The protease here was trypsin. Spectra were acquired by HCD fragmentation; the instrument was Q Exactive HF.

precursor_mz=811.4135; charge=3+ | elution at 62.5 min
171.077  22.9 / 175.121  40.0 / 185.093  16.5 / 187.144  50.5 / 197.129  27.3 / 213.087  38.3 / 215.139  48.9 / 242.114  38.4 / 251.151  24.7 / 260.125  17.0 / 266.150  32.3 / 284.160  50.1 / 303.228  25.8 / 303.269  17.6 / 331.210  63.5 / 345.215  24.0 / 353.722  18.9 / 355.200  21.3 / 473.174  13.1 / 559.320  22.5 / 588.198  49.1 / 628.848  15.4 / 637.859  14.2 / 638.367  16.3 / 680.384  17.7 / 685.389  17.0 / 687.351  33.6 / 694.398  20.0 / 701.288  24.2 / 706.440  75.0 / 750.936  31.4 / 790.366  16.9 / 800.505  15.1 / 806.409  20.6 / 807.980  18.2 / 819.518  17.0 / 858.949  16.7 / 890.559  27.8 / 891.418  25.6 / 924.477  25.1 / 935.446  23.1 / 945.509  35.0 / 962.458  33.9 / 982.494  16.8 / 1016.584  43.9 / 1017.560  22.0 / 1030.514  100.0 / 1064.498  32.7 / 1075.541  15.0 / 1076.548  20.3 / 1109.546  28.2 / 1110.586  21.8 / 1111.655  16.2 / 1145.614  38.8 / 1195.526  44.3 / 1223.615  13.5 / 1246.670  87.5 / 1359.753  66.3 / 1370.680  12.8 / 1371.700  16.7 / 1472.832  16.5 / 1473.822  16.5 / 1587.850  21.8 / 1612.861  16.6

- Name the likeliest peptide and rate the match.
  ITSAPDMEDILTESEIKLDGVR
Probability: 99%

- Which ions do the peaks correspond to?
  - 175.12: y1
- 185.09: int(PD-CO)
- 187.14: a2
- 197.13: b2-H2O
- 213.09: int(PD)
- 215.14: b2
- 242.11: int(TSA-H2O)
- 260.13: int(TSA)
- 284.16: b3-H2O
- 331.21: y3
- 355.20: b4-H2O
- 473.17: int(PDME)
- 559.32: y5
- 588.20: int(PDMED)
- 680.38: y12 2+
- 800.51: y7
- 858.95: y15 2+
- 924.48: y16 2+
- 1016.58: y9
- 1030.51: y18 2+
- 1109.55: y20 2+
- 1145.61: y10
- 1246.67: y11
- 1359.75: y12
- 1472.83: y13
- 1587.85: y14

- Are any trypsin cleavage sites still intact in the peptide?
  1, on the C-terminal side of K17.

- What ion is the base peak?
  m/z 1030.514 is assigned as y18 2+, that is, the last 18 residues (PDMEDILTESEIKLDGVR), charge 2+.